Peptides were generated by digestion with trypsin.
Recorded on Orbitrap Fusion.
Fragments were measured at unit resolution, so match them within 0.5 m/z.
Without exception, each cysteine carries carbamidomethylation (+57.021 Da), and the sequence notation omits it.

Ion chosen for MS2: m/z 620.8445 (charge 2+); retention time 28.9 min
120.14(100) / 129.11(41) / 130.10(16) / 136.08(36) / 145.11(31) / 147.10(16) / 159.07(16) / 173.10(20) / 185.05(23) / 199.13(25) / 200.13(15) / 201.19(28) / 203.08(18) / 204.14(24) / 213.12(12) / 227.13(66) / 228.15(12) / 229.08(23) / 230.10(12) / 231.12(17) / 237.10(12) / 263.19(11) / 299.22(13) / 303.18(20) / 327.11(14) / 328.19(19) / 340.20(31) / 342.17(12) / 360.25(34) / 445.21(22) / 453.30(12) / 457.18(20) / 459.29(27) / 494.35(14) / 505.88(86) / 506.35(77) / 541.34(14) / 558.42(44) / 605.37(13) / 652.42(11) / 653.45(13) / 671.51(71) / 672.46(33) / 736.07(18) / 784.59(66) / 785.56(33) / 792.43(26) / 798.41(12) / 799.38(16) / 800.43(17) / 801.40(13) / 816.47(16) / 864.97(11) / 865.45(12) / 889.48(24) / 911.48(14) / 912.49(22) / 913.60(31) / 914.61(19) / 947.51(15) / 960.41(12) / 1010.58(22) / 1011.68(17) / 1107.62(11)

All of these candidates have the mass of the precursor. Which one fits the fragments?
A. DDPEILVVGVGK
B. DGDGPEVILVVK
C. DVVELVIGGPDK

Pick A, DDPEILVVGVGK. The matched b and y ions number 14 for A, 3 for B and 2 for C.

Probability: 99%
Peak labels: 505.88 (y10^2), 671.51 (y7), 784.59 (y8), 558.42 (y6), 129.11 (y1-H2O), 360.25 (y4), 672.46 (y7+i), 785.56 (y8+i), 913.60 (y9), 459.29 (y5), 204.14 (y2), 1010.58 (y10), 457.18 (b4), 303.18 (y3), 914.61 (y9+i), 328.19 (b3), 203.08 (a2), 231.12 (b2), 1011.68 (y10+i), 147.10 (y1), 541.34 (y6-NH3), 213.12 (b2-H2O), 1107.62 (y11-H2O)